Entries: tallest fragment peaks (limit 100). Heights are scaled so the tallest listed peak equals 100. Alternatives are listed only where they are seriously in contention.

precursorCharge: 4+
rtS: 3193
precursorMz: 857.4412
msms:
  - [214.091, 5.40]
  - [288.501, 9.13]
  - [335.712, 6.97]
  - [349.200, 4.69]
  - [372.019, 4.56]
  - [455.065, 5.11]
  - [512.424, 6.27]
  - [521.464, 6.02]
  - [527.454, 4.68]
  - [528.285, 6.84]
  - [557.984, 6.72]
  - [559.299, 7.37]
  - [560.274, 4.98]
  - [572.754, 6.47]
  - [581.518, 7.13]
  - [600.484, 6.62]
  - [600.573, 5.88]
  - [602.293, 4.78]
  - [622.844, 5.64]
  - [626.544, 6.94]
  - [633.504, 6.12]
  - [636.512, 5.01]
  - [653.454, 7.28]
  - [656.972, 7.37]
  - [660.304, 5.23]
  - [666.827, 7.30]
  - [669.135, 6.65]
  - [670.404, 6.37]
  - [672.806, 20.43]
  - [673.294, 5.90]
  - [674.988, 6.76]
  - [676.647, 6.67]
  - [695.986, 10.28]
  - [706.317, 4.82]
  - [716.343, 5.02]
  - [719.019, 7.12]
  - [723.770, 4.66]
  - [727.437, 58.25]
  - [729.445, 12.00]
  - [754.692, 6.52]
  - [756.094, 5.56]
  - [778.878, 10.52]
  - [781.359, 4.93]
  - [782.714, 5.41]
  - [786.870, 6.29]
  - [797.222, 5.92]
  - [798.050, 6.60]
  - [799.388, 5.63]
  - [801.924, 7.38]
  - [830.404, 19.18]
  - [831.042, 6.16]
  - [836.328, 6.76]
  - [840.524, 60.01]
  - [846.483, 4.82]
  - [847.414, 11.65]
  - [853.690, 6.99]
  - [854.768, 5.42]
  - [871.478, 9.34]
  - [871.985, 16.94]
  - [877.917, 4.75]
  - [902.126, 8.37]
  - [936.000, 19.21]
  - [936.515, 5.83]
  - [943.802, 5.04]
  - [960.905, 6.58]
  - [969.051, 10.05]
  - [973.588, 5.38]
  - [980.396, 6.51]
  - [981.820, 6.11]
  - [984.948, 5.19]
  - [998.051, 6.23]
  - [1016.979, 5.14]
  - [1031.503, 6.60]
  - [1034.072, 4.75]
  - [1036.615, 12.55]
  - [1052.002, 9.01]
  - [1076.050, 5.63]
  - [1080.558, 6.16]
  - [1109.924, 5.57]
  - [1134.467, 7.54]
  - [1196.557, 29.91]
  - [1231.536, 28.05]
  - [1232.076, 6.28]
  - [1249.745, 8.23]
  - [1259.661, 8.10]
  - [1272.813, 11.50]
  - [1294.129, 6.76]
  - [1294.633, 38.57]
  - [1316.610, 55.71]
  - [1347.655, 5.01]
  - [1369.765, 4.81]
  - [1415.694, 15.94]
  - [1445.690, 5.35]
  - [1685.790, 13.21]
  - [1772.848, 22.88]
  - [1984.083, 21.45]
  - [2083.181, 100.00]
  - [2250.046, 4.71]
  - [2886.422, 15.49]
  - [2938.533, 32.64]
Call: TGDTLC[+57.0215]DEKNPIVLESMKFPDPVIGIAIEPK
Probability: 90%
Alternatives: none
PTMs: carbamidomethylation on C6
Calculated mass: 3425.7462 Da
Error: -3.1 ppm
Explained intensity: 37%
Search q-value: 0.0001
From protein: Elongation factor G (fusA, A0A1M5L9A9)
Location: 404-434
Organism: Flavobacterium johnsoniae
Precursor neutral mass: 3425.736 Da
Fragment annotation: 335.712 y6²⁺, 670.404 y6, 672.806 b12²⁺, 727.437 y7, 778.878 b14²⁺, 840.524 y8, 871.478 y16²⁺, 871.985 y16²⁺ isotope, 877.917 b16-H2O²⁺, 936.000 y17²⁺, 1134.467 b10, 1231.536 b11, 1294.129 b23²⁺, 1685.790 b15, 1772.848 b16, 1984.083 y18, 2083.181 y19

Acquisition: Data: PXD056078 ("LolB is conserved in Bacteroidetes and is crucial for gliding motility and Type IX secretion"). Source species: Flavobacterium johnsoniae. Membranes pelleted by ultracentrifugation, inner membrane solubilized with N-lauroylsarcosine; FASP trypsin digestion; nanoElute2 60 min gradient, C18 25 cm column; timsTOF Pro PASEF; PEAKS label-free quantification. The proteins were cleaved with trypsin. Instrument for these spectra: timsTOF Pro.